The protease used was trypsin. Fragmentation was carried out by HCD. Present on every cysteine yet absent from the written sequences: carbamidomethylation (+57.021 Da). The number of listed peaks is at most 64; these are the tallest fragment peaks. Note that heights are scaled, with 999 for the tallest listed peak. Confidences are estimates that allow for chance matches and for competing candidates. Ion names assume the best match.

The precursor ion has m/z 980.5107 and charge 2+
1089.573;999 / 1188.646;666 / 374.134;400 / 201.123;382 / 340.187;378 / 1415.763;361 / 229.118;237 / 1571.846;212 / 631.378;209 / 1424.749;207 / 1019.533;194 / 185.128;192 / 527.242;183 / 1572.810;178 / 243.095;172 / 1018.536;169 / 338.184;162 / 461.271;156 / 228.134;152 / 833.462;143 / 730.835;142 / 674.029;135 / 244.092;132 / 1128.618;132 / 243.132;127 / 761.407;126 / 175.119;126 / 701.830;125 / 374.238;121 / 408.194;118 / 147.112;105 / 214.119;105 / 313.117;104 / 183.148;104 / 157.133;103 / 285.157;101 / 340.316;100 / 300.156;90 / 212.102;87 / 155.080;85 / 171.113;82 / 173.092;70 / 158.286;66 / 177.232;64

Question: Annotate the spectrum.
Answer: 147.112 is y1 +K, 374.238 is y3 +NL, 461.271 is y4 +S, 631.378 is y6 +GL, 1018.536 is y9 +NSW, 1089.573 is y10 +A, 1188.646 is y11 +V, 1415.763 is y13 +NL, 1571.846 is y15 +GV, 527.242 is b6-H2O, 285.157 is internal VAN, 1019.533 is y9 iso1

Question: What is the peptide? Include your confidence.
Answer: GTTEGVNLVANSWGLSNLK
How sure: 99%